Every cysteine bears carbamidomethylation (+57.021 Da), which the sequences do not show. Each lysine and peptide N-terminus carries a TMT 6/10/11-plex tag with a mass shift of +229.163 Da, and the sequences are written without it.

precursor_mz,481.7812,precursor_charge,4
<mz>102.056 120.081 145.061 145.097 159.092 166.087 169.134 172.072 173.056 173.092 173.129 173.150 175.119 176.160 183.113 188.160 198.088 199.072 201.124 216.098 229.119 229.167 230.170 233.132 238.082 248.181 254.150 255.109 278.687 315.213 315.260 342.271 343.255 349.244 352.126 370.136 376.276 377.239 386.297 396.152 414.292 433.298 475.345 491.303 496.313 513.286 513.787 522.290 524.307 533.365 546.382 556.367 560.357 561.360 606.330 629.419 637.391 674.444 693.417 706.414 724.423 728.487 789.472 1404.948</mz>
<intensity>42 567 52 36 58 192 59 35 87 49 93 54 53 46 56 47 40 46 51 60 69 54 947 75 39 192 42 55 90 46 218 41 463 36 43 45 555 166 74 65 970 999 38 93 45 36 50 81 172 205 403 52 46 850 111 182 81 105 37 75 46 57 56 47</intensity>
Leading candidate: IAFLDGNTAVM(ox)LGK - 99%
Modifications: oxidation on M11 | Share of listed intensity explained: 73% | Cleavages seen: 9 of 13 | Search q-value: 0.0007 | Measured neutral mass: 1923.096 Da
Peak assignments:
  120.081 imm. F
  145.061 internal DG-CO
  145.097 internal TA-CO
  172.072 internal GN
  173.056 internal DG
  173.092 internal TA
  198.088 internal NT-H2O
  201.124 internal LD-CO
  216.098 internal NT
  229.119 internal LD
  230.170 cleaved tag
  315.260 a1
  343.255 b1
  376.276 y1
  386.297 a2
  414.292 b2
  433.298 y2
  533.365 a3
  546.382 y3
  561.360 b3
  629.419 y4-CH4SO
  674.444 b4
  693.417 y4
  728.487 y5-CH4SO
  789.472 b5

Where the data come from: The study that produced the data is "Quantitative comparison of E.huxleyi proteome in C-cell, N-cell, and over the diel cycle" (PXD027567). The sample originates from Emiliania huxleyi. The proteins had been digested by trypsin. The instrument in this experiment was Q Exactive HF; ions were fragmented by HCD.